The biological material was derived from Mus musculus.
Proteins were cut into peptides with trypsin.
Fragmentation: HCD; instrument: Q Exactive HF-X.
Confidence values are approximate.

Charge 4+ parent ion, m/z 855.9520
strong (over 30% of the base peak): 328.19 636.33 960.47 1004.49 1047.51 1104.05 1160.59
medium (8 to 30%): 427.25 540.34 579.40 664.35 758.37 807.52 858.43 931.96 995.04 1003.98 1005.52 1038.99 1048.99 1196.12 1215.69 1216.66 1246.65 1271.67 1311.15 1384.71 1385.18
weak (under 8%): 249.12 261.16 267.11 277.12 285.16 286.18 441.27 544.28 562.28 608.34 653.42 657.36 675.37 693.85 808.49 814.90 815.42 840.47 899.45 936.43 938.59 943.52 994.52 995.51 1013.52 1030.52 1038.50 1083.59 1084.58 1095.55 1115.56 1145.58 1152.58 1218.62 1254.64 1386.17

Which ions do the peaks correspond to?
1271.67 [y10], 636.33 [y10^2+], 693.85 [y11^2+ +D], 758.37 [y12^2+ +E], 814.90 [y13^2+ +L], 858.43 [y14^2+ +S], 931.96 [y15^2+ +F], 960.47 [y16^2+ +G], 1003.98 [y17^2+ +S], 1047.51 [y18^2+ +S], 1104.05 [y19^2+ +L], 1160.59 [y20^2+ +L], 1196.12 [y21^2+ +A], 1246.65 [y22^2+ +T], 1311.15 [y23^2+ +E], 1384.71 [y24^2+ +F], 328.19 [b3 +DLV], 427.25 [b4 +V], 540.34 [b5 +L], 653.42 [b6 +L], 1254.64 [y10-17], 1038.50 [y18-18^2+], 1038.99 [y18-17^2+], 1095.55 [y19-17^2+], 249.12 [int FE-28], 261.16 [int LF], 277.12 [int FE], 286.18 [int TAL], 1004.49 [y17^2+ isotope]

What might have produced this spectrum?
DLVVLLFETALLSSGFSLEDPQTHSNRIYR - 99%